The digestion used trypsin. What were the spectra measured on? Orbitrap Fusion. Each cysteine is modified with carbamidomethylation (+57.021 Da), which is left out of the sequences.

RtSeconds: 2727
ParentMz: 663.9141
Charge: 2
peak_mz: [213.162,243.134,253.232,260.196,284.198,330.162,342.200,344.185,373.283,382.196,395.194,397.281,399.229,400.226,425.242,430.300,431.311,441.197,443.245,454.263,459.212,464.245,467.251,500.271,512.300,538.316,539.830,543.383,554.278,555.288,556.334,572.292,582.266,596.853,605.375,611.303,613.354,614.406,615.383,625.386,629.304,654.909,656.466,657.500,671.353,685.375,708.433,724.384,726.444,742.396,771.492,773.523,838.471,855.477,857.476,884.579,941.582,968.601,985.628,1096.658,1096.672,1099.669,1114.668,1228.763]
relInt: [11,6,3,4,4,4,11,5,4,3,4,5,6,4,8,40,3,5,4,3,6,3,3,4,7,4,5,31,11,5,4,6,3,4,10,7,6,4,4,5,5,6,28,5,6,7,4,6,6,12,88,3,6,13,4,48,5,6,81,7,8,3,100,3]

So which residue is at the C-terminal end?
Lysine (K).

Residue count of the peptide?
Number of residues: 12.

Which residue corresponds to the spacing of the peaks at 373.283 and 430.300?
Here the gap is 57.017, a match for glycine (G) with its residue mass of 57.021.

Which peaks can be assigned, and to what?
260.196	y2
373.283	y3
430.300	y4
543.383	y5
656.466	y6
771.492	y7
884.579	y8
985.628	y9
1114.668	y10
213.162	b2
342.200	b3
443.245	b4
556.334	b5
671.353	b6
968.601	y9-NH3
1096.658	y10-H2O
605.375	y11-H2O²⁺
425.242	b4-H2O
538.316	b5-H2O
654.909	precursor-H2O²⁺
243.134	IE internal
284.198	LLG internal
397.281	LLGL internal

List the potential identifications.
1. VIETLDLLGLLK - 99%

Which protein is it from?
ABC transporter ATP-binding protein YbhF (ybhF, A0AAC9CZE5, Flavobacterium anhuiense), residues 118 to 129; number of other genes with the same peptide: 2.

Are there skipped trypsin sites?
Zero.